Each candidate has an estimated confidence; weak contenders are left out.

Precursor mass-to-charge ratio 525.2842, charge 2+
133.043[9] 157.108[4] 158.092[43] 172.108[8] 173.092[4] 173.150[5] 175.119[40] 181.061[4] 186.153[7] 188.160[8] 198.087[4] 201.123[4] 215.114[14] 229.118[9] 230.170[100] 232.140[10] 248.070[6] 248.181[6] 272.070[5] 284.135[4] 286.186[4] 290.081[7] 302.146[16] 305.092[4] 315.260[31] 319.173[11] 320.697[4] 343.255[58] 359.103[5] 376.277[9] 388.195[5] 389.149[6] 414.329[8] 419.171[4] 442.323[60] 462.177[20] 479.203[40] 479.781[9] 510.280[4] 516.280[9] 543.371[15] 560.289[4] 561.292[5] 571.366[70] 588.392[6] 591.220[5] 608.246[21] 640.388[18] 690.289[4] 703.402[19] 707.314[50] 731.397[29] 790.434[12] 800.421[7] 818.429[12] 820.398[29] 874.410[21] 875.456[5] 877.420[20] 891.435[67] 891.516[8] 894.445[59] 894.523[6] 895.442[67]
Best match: [TMT6plex]-LVEC[Carbamidomethyl]SGR
Assignment confidence: almost certain, 99%
Modified residues: a TMT 6/10/11-plex tag on the N-terminus and carbamidomethylation on C4
Intensity explained: 65%
Backbone bonds with an ion: 6 of 6
Species: Rattus norvegicus
Peak annotations: 133.043 is Imm-C(cam) | 157.108 is y1-18 | 158.092 is y1-17 | 175.119 is y1 | 201.123 is int(VE-28) | 215.114 is y2-17 | 229.118 is int(VE) | 230.170 is tag ion | 232.140 is y2 | 248.070 is int(C[Carbamidomethyl]S) | 272.070 is int(EC[Carbamidomethyl]-18) | 290.081 is int(EC[Carbamidomethyl]) | 302.146 is y3-17 | 305.092 is int(C[Carbamidomethyl]SG) | 315.260 is a1 | 319.173 is y3 | 343.255 is b1 | 389.149 is int(VEC[Carbamidomethyl]) | 414.329 is a2 | 442.323 is b2 | 462.177 is y4-17 | 479.203 is y4 | 516.280 is parent-18(2+) | 543.371 is a3 | 571.366 is b3 | 591.220 is y5-17 | 608.246 is y5 | 690.289 is y6-17 | 703.402 is a4 | 707.314 is y6 | 731.397 is b4 | 790.434 is a5 | 800.421 is b5-18 | 818.429 is b5 | 875.456 is b6

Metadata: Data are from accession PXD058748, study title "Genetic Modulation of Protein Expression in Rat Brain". Organism: Rattus norvegicus. Recorded for this sample: material: whole brain. The protease used was trypsin. The fragmentation method was HCD, and the measurements were made on Orbitrap Fusion.